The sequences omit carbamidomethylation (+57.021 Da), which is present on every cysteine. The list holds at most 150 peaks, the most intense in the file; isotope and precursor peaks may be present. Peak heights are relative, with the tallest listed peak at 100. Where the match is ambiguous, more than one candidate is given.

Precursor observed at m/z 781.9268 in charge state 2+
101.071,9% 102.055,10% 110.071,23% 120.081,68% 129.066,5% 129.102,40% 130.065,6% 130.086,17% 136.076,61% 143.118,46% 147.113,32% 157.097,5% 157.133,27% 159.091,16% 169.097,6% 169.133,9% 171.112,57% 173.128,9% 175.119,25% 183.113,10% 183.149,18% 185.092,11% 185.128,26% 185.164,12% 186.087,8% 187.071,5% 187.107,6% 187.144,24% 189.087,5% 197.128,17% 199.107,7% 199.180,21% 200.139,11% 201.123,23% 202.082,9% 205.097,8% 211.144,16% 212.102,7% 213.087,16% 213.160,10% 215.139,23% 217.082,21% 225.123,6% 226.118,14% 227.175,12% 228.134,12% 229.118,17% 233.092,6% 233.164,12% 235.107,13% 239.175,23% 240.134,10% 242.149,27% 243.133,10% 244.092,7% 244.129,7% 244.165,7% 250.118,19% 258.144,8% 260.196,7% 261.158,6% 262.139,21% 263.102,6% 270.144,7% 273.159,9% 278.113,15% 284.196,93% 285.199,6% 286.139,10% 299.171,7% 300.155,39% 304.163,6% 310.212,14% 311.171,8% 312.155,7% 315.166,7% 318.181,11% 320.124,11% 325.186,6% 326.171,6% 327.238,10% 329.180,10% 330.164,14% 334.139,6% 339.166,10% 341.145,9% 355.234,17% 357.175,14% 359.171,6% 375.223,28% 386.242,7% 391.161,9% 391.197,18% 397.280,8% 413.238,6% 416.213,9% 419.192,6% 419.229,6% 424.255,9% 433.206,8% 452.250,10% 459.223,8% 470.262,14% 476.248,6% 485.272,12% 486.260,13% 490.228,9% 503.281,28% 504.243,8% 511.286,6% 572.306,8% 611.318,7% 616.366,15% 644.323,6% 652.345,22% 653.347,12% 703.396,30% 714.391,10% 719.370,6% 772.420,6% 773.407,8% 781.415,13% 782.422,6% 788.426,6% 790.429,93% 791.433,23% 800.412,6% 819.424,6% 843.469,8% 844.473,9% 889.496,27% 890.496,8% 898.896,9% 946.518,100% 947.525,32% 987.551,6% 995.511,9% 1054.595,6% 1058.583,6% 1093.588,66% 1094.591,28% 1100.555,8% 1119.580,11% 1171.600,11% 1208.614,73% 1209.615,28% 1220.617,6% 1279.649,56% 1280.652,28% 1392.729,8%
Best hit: GLLADFGVSSLQLDK
Assignment confidence: firm
Theoretical neutral mass: 1561.8352 Da | Precursor mass error: +2.5 ppm | Neutral mass: 1561.839 Da | Order not shown by the fragments: G1-L2
What each peak is: 946.518 [y9+] | 790.429 [y7+] | 284.196 [b3+] | 1208.614 [y11+] | 120.081 [Imm-F] | 1093.588 [y10+] | 171.112 [b2+] | 1279.649 [y12+] | 143.118 [a2+] | 129.102 [y1-H2O+] | 300.155 [internal LAD] | 947.525 [y9+ 13C] | 147.113 [y1+] | 703.396 [y6+] | 1094.591 [y10+ 13C] | 1209.615 [y11+ 13C] | 1280.652 [y12+ 13C] | 375.223 [y3+] | 503.281 [y4+] | 242.149 [internal LQ] | 157.133 [internal LA-CO] | 889.496 [y8+] | 185.128 [internal LA] | 201.123 [internal SL] | 791.433 [y7+ 13C] | 199.180 [internal LL-CO] | 262.139 [y2+] | 391.197 [internal FGVS] | 130.086 [y1-NH3+] | 355.234 [b4+] | 229.118 [internal LD] | 616.366 [y5+] | 357.175 [internal QLD] | 470.262 [b5+] | 486.260 [y4-NH3+] | 235.107 [internal DF-CO] | 227.175 [internal LL] | 485.272 [y4-H2O+] | 320.124 [internal DFG] | 1171.600 [b12-NH3+] | 452.250 [b5-H2O+] | 329.180 [internal SLQ] | 183.113 [internal SL-H2O] | 327.238 [a4+] | 416.213 [internal SSLQ] | 101.071 [Imm-Q] | 391.161 [internal ADFG] | 173.128 [internal SL-CO] | 311.171 [internal SLQ-H2O] | 1392.729 [y13+] | 205.097 [internal FG] | 890.496 [y8+ 13C] | 244.129 [y2-H2O+] | 419.192 [internal DFGV] | 187.107 [internal VS] | 772.420 [y7-H2O+] | 285.199 [b3+ 13C] | 169.097 [internal VS-H2O] | 304.163 [internal FGV] | 263.102 [internal DF] | 334.139 [internal ADF] | 413.238 [internal LLAD] | 187.071 [internal AD] | 157.097 [internal GV]

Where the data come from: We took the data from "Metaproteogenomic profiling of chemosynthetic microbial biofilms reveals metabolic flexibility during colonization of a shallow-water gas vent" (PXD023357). Sample conditions: organism: microbial mat metagenome (Epsilon- and Gammaproteobacteria); material: filamentous microbial biofilm; setting: shallow-water marine gas vent, about 3 m depth; extract: total protein, Laemmli buffer and urea, in-gel trypsin digest; method: label-free nanoLC-MS/MS, C18, Q Exactive HF, data-dependent acquisition. The digest was prepared with trypsin.